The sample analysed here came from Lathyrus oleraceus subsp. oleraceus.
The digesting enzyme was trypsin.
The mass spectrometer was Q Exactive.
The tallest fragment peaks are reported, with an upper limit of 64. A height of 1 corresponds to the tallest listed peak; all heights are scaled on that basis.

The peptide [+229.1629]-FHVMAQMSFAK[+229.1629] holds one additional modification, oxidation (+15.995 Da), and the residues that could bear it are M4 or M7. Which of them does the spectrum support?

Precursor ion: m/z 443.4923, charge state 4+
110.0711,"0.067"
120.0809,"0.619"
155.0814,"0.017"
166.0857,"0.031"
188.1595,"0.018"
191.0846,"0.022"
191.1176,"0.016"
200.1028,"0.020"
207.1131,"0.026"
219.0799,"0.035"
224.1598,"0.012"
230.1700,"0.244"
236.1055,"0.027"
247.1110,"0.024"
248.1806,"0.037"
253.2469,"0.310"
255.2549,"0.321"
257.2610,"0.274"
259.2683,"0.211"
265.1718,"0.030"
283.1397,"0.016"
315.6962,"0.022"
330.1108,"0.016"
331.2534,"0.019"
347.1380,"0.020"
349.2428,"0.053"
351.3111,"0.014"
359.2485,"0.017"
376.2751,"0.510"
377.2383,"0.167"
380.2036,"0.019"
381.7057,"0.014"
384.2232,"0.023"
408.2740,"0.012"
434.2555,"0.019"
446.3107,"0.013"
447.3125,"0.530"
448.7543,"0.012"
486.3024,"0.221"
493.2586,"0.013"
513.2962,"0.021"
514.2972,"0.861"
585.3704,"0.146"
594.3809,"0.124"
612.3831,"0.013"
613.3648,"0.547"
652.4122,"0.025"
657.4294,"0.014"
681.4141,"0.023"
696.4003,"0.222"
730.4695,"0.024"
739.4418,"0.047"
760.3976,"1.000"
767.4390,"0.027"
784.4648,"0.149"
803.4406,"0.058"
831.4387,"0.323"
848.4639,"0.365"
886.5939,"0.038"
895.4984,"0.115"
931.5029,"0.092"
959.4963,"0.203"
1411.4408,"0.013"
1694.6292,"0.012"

site: M4 | peptide: [+229.1629]-FHVM[+15.9949]AQMSFAK[+229.1629]. With the modification on M4 there is a fit to b4+ at 760.3976, b5+ at 831.4387 and b6+ at 959.4963; with it on M7 there is not.

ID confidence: very high, 99%
Annotated peaks: Imm-H (110.0711) | Imm-F (120.0809) | int M[+15.9949]A-CO (191.0846) | int AQ (200.1028) | int M[+15.9949]A (219.0799) | y2++ (224.1598) | intact tag (230.1700) | int VM[+15.9949] (247.1110) | int M[+15.9949]AQ (347.1380) | a1+ (349.2428) | y1-NH3+ (359.2485) | y1+ (376.2751) | b1+ (377.2383) | y2+ (447.3125) | a2+ (486.3024) | b2+ (514.2972) | a3+ (585.3704) | y3+ (594.3809) | b3+ (613.3648) | y4+ (681.4141) | b4-CH4SO+ (696.4003) | b4+ (760.3976) | b5-CH4SO+ (767.4390) | a5+ (803.4406) | b5+ (831.4387) | b6-CH4SO+ (895.4984) | a6+ (931.5029) | b6+ (959.4963)